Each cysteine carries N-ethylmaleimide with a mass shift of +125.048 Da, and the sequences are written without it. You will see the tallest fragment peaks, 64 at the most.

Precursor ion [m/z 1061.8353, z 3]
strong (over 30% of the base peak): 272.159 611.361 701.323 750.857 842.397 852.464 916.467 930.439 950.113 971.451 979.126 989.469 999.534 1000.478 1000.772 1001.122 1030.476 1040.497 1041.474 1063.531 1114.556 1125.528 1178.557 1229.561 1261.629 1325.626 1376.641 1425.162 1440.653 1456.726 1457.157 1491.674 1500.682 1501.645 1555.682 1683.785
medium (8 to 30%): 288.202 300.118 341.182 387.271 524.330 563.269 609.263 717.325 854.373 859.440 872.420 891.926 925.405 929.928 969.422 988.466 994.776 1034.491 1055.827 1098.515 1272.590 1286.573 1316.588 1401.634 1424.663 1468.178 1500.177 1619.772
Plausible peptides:
1. AISPDKDNFHFEVKDDFDFGTM(+15.99)SHVIR (confidence 99%)
Calculated mass: 3182.4767 Da; Error: +2.3 ppm; Intensity explained: 64%; Bond coverage: 19 of 26; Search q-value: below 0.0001; Taxon: Rattus norvegicus
Ion assignments:
288.202 y2 +IR
387.271 y3 +V
524.330 y4 +H
611.361 y5 +S
859.440 y7 +TM(+15.99)
916.467 y8 +G
1063.531 y9 +F
1178.557 y10 +D
1325.626 y11 +F
1440.653 y12 +D
1555.682 y13 +D
1683.785 y14 +K
842.397 y14++
891.926 y15++ +V
1098.515 y18++ +HFE
1286.573 y21++ +DNF
1500.177 y25++
272.159 b3 +AIS
988.466 b9
1125.528 b10 +H
563.269 b10++
1272.590 b11 +F
1401.634 b12 +E
701.323 b12++
750.857 b13++ +V
872.420 b15++ +KD
929.928 b16++ +D
852.464 y8-CH4SO
999.534 y9-CH4SO
1114.556 y10-CH4SO
1261.629 y11-CH4SO
1619.772 y14-CH4SO
1468.178 y25-CH4SO++
1491.674 y25-NH3++
971.451 b9-NH3
1040.497 p-CH4SO+++
1055.827 p-H2O+++
300.118 internal SPD
341.182 internal PDK
1500.682 y25++ isotope

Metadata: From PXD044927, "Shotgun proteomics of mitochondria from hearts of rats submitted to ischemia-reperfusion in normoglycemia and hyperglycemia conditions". The analysed material came from Rattus norvegicus. Experimental condition: material: cardiac mitochondria; treatment: ex vivo ischemia-reperfusion; medium: hyperglycemic Krebs-Henseleit buffer. The digest was prepared with trypsin. Acquisition was done on Q Exactive HF.